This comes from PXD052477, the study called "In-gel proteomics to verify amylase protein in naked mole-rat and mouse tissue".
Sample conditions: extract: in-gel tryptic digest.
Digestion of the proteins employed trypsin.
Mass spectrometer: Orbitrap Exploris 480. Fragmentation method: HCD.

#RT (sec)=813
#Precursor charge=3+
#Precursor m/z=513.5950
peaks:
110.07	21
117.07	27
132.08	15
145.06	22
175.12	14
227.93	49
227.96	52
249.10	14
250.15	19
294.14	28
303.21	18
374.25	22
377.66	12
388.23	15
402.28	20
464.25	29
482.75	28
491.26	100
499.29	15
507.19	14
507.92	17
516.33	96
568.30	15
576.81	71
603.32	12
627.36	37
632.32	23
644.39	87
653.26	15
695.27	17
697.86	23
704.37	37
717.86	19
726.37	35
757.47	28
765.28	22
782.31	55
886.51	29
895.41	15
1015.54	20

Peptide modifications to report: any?
Nope.

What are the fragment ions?
303.21 is y(2) +RK; 402.28 is y(3) +V; 516.33 is y(4) +N; 644.39 is y(5) +Q; 757.47 is y(6) +L; 886.51 is y(7) +E; 576.81 is y(9)^2 +HE; 697.86 is y(11)^2 +NQ; 726.37 is y(12)^2 +G; 145.06 is b(2) +SG; 653.26 is b(6); 782.31 is b(7) +E; 895.41 is b(8) +L; 250.15 is y(4)-17^2; 627.36 is y(5)-17; 568.30 is y(9)-17^2; 632.32 is y(10)-17^2; 717.86 is y(12)-17^2; 507.19 is b(5)-17; 765.28 is b(7)-17; 117.07 is a(2); 507.92 is precursor-17^3; 110.07 is imm(H)

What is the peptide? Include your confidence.
SGNQHEELQNVRK, 99%

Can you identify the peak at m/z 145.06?
m/z 145.06 is due to b(2), that is, the first 2 residues (SG), charge 1+.

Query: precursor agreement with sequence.
Theoretical m/z = 513.5938, thus error = +2.2 ppm.